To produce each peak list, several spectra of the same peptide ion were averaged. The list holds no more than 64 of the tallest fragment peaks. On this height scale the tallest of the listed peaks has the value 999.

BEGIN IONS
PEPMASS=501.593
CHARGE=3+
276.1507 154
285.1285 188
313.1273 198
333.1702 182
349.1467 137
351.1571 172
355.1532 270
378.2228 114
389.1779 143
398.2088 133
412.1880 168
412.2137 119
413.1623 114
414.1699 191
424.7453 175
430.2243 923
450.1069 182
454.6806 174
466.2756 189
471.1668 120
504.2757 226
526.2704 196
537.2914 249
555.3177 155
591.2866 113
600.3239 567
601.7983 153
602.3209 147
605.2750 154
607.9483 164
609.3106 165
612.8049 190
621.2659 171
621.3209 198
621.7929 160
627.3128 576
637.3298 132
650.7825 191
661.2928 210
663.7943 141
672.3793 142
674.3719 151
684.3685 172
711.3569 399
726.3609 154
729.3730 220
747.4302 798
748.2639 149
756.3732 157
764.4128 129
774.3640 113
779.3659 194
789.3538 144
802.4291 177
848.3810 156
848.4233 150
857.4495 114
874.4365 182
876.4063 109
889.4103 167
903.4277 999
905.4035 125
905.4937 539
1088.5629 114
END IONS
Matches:
* IFHQTFEVAPGEK | high, 99%
Mods: none
Molecular formula: C70H103N17O20
Bond coverage: 9 of 12
Stretches of unproven order: I1-F2, V8-A9, E12-K13
Fragment ions: 276.1507 = y(2); 333.1702 = y(3); 355.1532 = int. APGE; 398.2088 = b(3); 412.2137 = y(4)-H2O; 430.2243 = y(4); 526.2704 = b(4); 600.3239 = y(6); 605.2750 = b(11)-H2O^2; 609.3106 = b(5)-H2O; 612.8049 = y(11)-H2O^2; 621.7929 = y(11)^2; 627.3128 = b(5); 711.3569 = y(7)-H2O; 729.3730 = y(7); 756.3732 = b(6)-H2O; 774.3640 = b(6); 876.4063 = y(8); 903.4277 = b(7)

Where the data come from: The sample was prepared from Zea mays. The data were collected using CID fragmentation.